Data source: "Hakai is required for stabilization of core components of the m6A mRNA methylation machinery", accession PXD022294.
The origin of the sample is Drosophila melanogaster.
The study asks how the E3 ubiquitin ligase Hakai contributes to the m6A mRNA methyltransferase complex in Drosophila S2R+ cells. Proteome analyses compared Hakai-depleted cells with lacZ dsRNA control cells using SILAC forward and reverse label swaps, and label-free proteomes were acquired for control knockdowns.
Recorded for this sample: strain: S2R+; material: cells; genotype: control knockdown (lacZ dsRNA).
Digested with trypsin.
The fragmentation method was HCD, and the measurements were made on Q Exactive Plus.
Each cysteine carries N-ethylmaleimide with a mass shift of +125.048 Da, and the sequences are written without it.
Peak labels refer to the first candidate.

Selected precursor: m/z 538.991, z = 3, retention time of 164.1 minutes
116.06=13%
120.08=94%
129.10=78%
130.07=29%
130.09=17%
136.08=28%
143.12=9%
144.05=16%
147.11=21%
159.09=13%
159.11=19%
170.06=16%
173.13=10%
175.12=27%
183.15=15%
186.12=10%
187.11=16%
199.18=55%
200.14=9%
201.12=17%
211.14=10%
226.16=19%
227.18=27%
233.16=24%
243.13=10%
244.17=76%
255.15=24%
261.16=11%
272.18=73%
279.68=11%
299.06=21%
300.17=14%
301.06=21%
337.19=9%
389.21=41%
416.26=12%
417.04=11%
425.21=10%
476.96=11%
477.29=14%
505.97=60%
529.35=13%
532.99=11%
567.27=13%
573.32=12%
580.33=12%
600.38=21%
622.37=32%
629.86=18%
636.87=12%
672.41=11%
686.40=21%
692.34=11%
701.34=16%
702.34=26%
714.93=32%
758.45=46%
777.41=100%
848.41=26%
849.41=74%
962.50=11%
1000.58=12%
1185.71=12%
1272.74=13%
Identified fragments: 147.11: y1, 244.17: y2, 622.37: y10²⁺, 714.93: y12²⁺, 476.96: y12³⁺, 758.45: y13²⁺, 505.97: y13³⁺, 187.11: b2, 573.32: b10²⁺, 629.86: b11²⁺, 686.40: b12²⁺, 129.10: y1-H2O, 130.09: y1-NH3, 226.16: y2-H2O, 159.11: a2, 532.99: p-H2O³⁺, 120.08: Imm-F, 477.29: y12³⁺ M+1
Proposed sequence: VSGKFELLDRILPK
Posterior probability: 0.99
Elemental formula: C75H127N19O20
Bond coverage: 7 of 13
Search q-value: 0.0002
Source protein: ATP-dependent helicase brm (brm, P25439)
Position in protein: 1096-1109
Stretches of unproven order: G3-K4, F5-R10